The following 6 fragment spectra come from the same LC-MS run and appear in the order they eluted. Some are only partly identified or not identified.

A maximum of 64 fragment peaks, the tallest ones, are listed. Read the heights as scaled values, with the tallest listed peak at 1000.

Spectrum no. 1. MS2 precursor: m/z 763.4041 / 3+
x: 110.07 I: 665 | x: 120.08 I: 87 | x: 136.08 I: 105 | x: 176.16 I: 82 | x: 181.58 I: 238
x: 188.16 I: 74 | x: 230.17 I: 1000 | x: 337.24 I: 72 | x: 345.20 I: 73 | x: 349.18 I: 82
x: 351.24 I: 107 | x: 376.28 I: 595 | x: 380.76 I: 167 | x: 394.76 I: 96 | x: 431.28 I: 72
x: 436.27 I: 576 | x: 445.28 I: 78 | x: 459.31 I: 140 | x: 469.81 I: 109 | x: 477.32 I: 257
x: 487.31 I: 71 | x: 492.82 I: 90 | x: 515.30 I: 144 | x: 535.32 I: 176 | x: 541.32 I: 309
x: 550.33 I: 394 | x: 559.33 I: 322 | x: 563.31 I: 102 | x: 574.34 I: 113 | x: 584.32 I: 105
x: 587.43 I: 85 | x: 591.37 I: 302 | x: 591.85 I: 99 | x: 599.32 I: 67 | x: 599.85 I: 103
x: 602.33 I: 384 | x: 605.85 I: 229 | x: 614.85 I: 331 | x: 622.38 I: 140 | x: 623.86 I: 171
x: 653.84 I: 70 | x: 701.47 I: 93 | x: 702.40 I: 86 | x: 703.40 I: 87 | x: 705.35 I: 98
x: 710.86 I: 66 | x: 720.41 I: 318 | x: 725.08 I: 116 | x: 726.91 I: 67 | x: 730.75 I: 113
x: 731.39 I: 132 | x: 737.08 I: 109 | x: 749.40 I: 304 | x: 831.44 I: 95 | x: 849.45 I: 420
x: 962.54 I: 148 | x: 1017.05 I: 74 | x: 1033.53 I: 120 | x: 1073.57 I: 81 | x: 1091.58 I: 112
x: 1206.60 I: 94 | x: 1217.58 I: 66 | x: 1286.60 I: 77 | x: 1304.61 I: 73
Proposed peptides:
#1 [+229.1629]-K[+229.1629]NST[+79.9663]LDEIEENTK[+229.1629]: very likely
Modified residues: a TMT 6/10/11-plex tag on the N-terminus, a TMT 6/10/11-plex tag on K1, phosphorylation on T4 and a TMT 6/10/11-plex tag on K13
Monoisotopic mass: 2287.1917 Da
Explained intensity: 50%
Stretches of unproven order: T4-L5
Peak assignments:
230.17 → whole tag
376.28 → y(1)
436.27 → b(4)-H3PO4^2
849.45 → y(5)
550.33 → b(6)-H3PO4^2
614.85 → b(7)-H3PO4^2
720.41 → y(4)
591.37 → y(3)
477.32 → y(2)
962.54 → y(6)
459.31 → y(2)-H2O
730.75 → parent-H3PO4^3
574.34 → y(3)-NH3
1091.58 → y(7)
351.24 → b(2)^2
394.76 → b(3)^2
831.44 → y(5)-H2O
1206.60 → y(8)
701.47 → b(2)
492.82 → b(5)-H3PO4^2
702.40 → y(4)-H2O
587.43 → b(1)
1073.57 → y(7)-H2O
599.32 → b(6)^2

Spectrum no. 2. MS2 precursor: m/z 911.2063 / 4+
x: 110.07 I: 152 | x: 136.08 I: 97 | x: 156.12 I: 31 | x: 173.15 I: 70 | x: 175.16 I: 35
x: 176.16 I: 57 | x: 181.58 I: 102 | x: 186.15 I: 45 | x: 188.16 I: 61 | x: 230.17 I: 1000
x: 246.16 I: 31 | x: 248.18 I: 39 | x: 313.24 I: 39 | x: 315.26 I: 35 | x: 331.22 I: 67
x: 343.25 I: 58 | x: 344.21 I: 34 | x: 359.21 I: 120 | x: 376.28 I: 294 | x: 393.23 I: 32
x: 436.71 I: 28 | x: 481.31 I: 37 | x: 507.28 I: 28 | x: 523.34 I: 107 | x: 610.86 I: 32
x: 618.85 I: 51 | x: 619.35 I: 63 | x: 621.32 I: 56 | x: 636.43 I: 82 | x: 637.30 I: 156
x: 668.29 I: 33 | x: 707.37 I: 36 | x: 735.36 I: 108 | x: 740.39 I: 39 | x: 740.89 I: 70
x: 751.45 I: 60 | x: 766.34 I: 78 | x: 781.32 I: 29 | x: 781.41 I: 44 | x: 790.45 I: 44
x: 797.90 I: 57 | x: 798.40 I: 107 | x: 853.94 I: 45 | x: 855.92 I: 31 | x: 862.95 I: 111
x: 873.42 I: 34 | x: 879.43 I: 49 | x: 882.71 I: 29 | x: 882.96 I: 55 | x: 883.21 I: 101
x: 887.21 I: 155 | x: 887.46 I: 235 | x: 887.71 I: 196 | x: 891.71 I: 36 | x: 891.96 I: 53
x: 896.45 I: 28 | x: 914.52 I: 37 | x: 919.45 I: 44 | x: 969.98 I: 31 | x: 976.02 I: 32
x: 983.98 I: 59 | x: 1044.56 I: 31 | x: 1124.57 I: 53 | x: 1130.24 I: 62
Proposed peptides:
#1 [+229.1629]-EYDELK[+229.1629]QDDNQEY[+79.9663]ITEENNK[+229.1629]K[+229.1629]: toss-up
#2 [+229.1629]-EYDELK[+229.1629]QDDNQEYIT[+79.9663]EENNK[+229.1629]K[+229.1629]: toss-up
Peak assignments (top candidate):
230.17 → whole tag
376.28 → y(1)
637.30 → b(3)
359.21 → b(1)
798.40 → b(9)^2 13C
136.08 → Y immonium
766.34 → b(4)
331.22 → a(1)
619.35 → b(6)^2 13C
797.90 → b(9)^2
618.85 → b(6)^2
879.43 → b(5)
740.39 → b(8)^2
481.31 → y(4)^2

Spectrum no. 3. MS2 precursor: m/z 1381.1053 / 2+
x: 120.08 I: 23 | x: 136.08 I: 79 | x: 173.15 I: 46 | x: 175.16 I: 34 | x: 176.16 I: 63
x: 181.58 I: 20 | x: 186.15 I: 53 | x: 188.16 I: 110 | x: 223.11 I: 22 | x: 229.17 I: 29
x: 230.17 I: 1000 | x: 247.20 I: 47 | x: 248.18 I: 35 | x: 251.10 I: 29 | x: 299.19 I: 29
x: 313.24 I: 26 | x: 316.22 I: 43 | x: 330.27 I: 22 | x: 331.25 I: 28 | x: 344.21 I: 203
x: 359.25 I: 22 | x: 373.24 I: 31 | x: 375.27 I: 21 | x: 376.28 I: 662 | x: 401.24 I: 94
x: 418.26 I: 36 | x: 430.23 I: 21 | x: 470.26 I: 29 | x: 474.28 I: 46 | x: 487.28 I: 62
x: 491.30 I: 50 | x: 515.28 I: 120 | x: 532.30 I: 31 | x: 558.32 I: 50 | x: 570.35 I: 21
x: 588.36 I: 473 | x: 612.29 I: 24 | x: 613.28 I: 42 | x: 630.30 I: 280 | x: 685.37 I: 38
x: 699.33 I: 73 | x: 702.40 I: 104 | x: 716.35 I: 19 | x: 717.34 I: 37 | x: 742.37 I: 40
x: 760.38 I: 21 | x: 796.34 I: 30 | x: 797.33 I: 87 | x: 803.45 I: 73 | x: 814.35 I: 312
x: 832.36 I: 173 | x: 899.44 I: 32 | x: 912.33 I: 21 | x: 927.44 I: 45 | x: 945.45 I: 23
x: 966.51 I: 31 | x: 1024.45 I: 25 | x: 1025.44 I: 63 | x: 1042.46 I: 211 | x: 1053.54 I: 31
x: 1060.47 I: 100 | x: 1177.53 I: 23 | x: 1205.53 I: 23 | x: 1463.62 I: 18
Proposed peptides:
#1 [+229.1629]-NGNDSDIDYGS[+79.9663]NFSYTNPDK[+229.1629]: very likely
Modified residues: a TMT 6/10/11-plex tag on the N-terminus, phosphorylation on S11 and a TMT 6/10/11-plex tag on K20
Monoisotopic mass: 2760.1958 Da
Explained intensity: 81%
Stretches of unproven order: Y9-F13
Peak assignments:
230.17 → whole tag
376.28 → y(1)
588.36 → y(3)
814.35 → b(6)-H2O
630.30 → b(4)
1042.46 → b(8)-H2O
344.21 → b(1)
832.36 → b(6)
515.28 → b(3)
702.40 → y(4)
1060.47 → b(8)
401.24 → b(2)
136.08 → Y immonium
699.33 → b(5)-H2O
803.45 → y(5)
487.28 → a(3)
491.30 → y(2)
474.28 → y(2)-NH3
927.44 → b(7)-H2O
316.22 → a(1)
613.28 → b(4)-NH3
685.37 → y(4)-NH3
717.34 → b(5)
373.24 → a(2)
1053.54 → y(7)
966.51 → y(6)
251.10 → internal SY
612.29 → b(4)-H2O
1205.53 → b(9)-H2O
120.08 → F immonium
945.45 → b(7)
223.11 → internal SY-CO
359.25 → y(1)-NH3
570.35 → y(3)-H2O
1463.62 → b(12)-H3PO4

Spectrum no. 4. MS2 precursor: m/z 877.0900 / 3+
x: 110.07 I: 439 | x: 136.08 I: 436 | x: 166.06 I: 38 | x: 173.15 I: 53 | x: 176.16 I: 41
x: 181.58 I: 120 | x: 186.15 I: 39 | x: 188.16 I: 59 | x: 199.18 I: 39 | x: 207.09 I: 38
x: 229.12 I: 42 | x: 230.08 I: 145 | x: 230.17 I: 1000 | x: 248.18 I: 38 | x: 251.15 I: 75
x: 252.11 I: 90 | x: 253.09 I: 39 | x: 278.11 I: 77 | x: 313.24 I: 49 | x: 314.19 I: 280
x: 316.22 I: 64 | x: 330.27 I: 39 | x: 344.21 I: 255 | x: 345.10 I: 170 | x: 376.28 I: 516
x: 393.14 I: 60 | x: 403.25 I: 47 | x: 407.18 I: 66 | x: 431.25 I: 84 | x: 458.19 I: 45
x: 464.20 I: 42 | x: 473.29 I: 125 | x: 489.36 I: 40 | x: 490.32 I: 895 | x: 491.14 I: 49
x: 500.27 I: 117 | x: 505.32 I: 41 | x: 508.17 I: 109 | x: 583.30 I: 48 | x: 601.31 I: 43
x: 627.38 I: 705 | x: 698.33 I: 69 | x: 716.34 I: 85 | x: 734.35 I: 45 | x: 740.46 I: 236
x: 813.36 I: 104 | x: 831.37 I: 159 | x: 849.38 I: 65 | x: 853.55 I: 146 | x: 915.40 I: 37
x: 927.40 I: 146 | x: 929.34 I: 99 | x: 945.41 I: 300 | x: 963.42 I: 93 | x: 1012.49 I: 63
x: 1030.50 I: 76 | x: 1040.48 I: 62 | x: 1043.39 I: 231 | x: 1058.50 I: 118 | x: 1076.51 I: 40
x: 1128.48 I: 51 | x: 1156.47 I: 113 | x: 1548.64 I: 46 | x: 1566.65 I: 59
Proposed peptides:
#1 [+229.1629]-NSS[+79.9663]TDDNIYNDDILIHNK[+229.1629]: likely
#2 [+229.1629]-NSST[+79.9663]DDNIYNDDILIHNK[+229.1629]: long shot
#3 [+229.1629]-NSSTDDNIY[+79.9663]NDDILIHNK[+229.1629]: long shot
Peak assignments (top candidate):
230.17 → whole tag
490.32 → y(2)
627.38 → y(3)
376.28 → y(1)
110.07 → H immonium
136.08 → Y immonium
945.41 → b(7)-H3PO4
314.19 → y(3)^2
344.21 → b(1)
740.46 → y(4)
1043.39 → b(7)
345.10 → internal DDN
831.37 → b(6)-H3PO4
853.55 → y(5)
230.08 → internal DN
473.29 → y(2)-NH3
1058.50 → b(8)-H3PO4
500.27 → b(3)-H3PO4
1156.47 → b(8)
508.17 → internal YNDD
929.34 → b(6)
252.11 → internal HN
716.34 → b(5)-H3PO4
431.25 → b(2)
278.11 → internal YN
251.15 → internal IH
316.22 → a(1)
393.14 → internal YND
1128.48 → a(8)
403.25 → a(2)
458.19 → internal DDNI
601.31 → b(4)-H3PO4
229.12 → internal DI

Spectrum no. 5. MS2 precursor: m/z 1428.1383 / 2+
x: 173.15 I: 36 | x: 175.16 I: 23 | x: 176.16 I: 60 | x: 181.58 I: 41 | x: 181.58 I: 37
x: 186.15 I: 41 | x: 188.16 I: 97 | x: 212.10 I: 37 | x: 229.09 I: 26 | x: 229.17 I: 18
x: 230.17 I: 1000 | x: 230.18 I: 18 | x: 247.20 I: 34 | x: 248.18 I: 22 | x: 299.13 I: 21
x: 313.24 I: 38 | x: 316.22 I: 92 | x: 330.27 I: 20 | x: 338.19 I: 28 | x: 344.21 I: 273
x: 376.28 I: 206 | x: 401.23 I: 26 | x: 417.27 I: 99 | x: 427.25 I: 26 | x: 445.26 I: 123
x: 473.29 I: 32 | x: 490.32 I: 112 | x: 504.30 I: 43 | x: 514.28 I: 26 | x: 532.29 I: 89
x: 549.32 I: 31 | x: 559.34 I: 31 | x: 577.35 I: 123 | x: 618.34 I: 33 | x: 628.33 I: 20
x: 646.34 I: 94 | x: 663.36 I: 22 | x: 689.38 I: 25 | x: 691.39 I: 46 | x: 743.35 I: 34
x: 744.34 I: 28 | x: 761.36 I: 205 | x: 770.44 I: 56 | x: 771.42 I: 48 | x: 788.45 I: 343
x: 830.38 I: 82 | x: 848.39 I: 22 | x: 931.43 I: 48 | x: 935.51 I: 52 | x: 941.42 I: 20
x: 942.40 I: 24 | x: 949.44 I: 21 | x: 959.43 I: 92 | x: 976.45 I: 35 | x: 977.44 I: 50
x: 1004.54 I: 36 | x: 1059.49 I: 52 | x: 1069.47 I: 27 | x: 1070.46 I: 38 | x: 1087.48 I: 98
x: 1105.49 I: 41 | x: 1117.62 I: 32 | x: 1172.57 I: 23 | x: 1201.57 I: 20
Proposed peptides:
#1 [+229.1629]-NTSNDS[+79.9663]EQINNNLS[+79.9663]FPNSNK[+229.1629]: near certain
Modified residues: a TMT 6/10/11-plex tag on the N-terminus, phosphorylation on S6, phosphorylation on S14 and a TMT 6/10/11-plex tag on K20
Monoisotopic mass: 2854.2578 Da
Explained intensity: 78%
Stretches of unproven order: S6-S14
Peak assignments:
230.17 → whole tag
788.45 → y(5)
344.21 → b(1)
376.28 → y(1)
761.36 → b(5)
445.26 → b(2)
577.35 → y(3)
490.32 → y(2)
417.27 → a(2)
1087.48 → b(8)-H3PO4
646.34 → b(4)
959.43 → b(7)-H3PO4
316.22 → a(1)
532.29 → b(3)
830.38 → b(6)-H3PO4
770.44 → y(5)-H2O
935.51 → y(6)
771.42 → y(5)-NH3
691.39 → y(4)
504.30 → a(3)
212.10 → internal PN
1004.54 → y(7)-H3PO4
743.35 → b(5)-H2O
618.34 → a(4)
1117.62 → y(8)-H3PO4
473.29 → y(2)-NH3
559.34 → y(3)-H2O
744.34 → b(5)-NH3
427.25 → b(2)-H2O
229.09 → internal NN
514.28 → b(3)-H2O
299.13 → internal PNS
628.33 → b(4)-H2O

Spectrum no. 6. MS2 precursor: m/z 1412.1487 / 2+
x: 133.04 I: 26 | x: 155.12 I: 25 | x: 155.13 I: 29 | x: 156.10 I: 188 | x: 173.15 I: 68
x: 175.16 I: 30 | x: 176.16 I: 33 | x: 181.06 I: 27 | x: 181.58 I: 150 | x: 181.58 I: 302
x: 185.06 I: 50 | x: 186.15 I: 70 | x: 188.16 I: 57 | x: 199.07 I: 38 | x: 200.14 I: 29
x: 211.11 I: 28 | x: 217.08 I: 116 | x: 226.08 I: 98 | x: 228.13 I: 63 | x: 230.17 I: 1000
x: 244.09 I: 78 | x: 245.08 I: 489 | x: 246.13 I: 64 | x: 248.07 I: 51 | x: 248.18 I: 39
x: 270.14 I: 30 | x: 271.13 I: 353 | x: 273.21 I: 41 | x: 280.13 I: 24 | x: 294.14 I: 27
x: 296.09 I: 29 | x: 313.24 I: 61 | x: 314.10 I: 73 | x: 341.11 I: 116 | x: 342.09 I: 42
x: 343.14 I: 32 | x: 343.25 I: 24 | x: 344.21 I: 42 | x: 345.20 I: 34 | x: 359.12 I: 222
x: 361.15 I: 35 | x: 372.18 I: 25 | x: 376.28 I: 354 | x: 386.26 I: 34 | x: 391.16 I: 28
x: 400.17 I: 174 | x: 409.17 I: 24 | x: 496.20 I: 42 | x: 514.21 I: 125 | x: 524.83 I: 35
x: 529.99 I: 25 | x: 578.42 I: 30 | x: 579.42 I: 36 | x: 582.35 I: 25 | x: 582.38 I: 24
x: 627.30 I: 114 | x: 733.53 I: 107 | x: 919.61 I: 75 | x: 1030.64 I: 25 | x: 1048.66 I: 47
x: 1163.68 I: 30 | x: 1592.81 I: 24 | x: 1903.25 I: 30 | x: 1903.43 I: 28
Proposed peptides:
#1 [+42.0106]-LDENLSC[+57.0215]LFDES[+79.9663]DDEWK[+229.1629]K[+229.1629]: likely
#2 [+42.0106]-LDENLS[+79.9663]C[+57.0215]LFDESDDEWK[+229.1629]K[+229.1629]: long shot
Peak assignments (top candidate):
230.17 → whole tag
376.28 → y(1)
271.13 → b(2)
359.12 → internal DEN
156.10 → b(1)
400.17 → b(3)
514.21 → b(4)
341.11 → internal DEN-H2O
627.30 → b(5)
733.53 → y(2)
919.61 → y(3)
1048.66 → y(4)
496.20 → b(4)-H2O
361.15 → internal LSC[+57.0215]
343.14 → internal LSC[+57.0215]-H2O
1163.68 → y(5)
133.04 → C(cam) immonium
1030.64 → y(4)-H2O
372.18 → a(3)

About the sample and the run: This one is from Plasmodium falciparum 3D7. The study examines the role of the calcium-dependent phosphatase PP7 in asexual blood-stage Plasmodium falciparum using a rapamycin-inducible DiCre gene disruption line. Schizonts from vehicle (DMSO) and rapamycin-treated PP7-HA:loxP parasites (five replicates each) were pooled into one TMT10plex set for phosphoproteomics, so each run mixes both conditions. Experimental condition: strain: 3D7 DiCre PP7-HA:loxP; material: schizonts (saponin-lysed parasite pellet); medium: RPMI 1640 with Albumax II in human erythrocytes; extract: SMOAC phosphopeptide enrichment, basic reversed-phase fractionation; tmt channels: vehicle (DMSO) vs rapamycin-induced PP7 disruption, 5 each; fraction: fraction 4. The peptides come from proteins digested with trypsin. Peptides were fragmented with HCD and the spectra were recorded on Orbitrap Eclipse.